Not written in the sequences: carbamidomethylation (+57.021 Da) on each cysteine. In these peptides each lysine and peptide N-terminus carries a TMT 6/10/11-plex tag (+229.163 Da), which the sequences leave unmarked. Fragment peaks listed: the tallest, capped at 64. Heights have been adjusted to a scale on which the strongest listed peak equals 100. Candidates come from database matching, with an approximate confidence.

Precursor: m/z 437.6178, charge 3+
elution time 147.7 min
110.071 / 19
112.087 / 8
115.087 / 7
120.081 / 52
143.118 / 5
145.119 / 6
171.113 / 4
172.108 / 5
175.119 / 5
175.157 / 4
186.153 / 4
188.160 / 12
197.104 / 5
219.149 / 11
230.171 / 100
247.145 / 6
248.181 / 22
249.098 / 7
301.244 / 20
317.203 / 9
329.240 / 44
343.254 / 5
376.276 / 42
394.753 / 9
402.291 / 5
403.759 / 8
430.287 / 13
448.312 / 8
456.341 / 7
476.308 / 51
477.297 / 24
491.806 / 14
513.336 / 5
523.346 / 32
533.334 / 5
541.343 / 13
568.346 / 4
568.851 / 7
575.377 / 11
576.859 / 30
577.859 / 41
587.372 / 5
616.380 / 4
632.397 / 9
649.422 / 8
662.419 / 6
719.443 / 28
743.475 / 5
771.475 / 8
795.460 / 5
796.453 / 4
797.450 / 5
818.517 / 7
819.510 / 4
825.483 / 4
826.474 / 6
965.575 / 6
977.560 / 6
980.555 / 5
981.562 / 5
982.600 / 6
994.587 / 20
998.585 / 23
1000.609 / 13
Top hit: VFVGRFK
Match probability: 99%
Elemental formula: C58[13C]8H105N13[15N]2O12
Theoretical neutral mass: 1309.8276 Da
Error: +3.0 ppm
Backbone bonds with an ion: 6 of 6
Precursor neutral mass: 1309.832 Da
Order not fixed by the main ion series: none
Fragment ions:
112.087,imm(R-NH3)
120.081,imm(F)
219.149,int. FV-CO
230.171,tag ion
247.145,int. FV
301.244,a1
329.240,b1
376.276,y1
394.753,b5^2
448.312,a2
476.308,b2
491.806,y6^2
523.346,y2
575.377,b3
632.397,b4
662.419,y3-NH3
719.443,y4-NH3
771.475,b5-NH3
818.517,y5-NH3
965.575,y6-NH3
982.600,y6

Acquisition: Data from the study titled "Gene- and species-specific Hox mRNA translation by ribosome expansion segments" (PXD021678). Organism: Mus musculus. Experimental condition: strain: C3H/10T1/2; material: cell lysate; extract: 4xS1m aptamer RNA pulldown, RNase A eluate. Proteins were cut into peptides with trypsin. Spectra from LTQ Orbitrap Elite, fragmentation method HCD.